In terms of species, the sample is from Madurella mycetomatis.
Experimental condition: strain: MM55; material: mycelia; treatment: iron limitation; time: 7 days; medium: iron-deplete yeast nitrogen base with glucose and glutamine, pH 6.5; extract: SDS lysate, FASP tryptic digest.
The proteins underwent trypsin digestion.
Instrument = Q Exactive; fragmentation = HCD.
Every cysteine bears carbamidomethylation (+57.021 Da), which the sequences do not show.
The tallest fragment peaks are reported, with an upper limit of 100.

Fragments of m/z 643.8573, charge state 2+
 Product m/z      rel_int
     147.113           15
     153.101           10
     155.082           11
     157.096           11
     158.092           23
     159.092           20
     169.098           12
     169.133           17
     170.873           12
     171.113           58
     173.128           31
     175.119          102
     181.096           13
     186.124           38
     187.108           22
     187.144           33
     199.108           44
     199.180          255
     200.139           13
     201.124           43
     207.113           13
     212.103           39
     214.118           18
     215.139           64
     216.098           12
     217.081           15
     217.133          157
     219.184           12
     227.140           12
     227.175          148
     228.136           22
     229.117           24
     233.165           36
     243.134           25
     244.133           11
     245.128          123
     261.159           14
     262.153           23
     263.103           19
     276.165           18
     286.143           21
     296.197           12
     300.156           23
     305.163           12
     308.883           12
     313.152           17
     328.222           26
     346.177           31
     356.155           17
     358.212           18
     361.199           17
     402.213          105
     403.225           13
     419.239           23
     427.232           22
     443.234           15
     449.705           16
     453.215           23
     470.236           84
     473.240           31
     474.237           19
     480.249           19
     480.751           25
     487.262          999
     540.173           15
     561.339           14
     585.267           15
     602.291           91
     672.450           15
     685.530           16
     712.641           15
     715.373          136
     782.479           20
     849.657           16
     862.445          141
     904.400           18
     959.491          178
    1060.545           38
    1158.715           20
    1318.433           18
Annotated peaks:
mz,ion
175.119,y1 +R
276.165,y2 +T
487.262,y4 +PN
602.291,y5 +D
715.373,y6 +I
862.445,y7 +F
959.491,y8 +P
480.249,y8^2+
1060.545,y9 +T
227.175,b2 +LI
328.222,b3 +T
158.092,y1-17
470.236,y4-17
585.267,y5-17
199.180,a2
171.113,int. TP-28
181.096,int. TP-18
187.144,int. IT-28
199.108,int. TP
201.124,int. ID-28
212.103,int. PN
215.139,int. IT
216.098,int. NT
217.133,int. PF-28
229.117,int. ID
233.165,int. FI-28
245.128,int. PF
261.159,int. FI
313.152,int. PNT
346.177,int. TPF
358.212,int. PFI
473.240,int. PFID
Candidate: LITPFIDPNTR
ID confidence: firm, 99%
Matched intensity: 77%
Bond coverage: 8 of 10
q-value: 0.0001
Observed mass: 1285.700 Da
Residues whose order the peaks leave open: P8-N9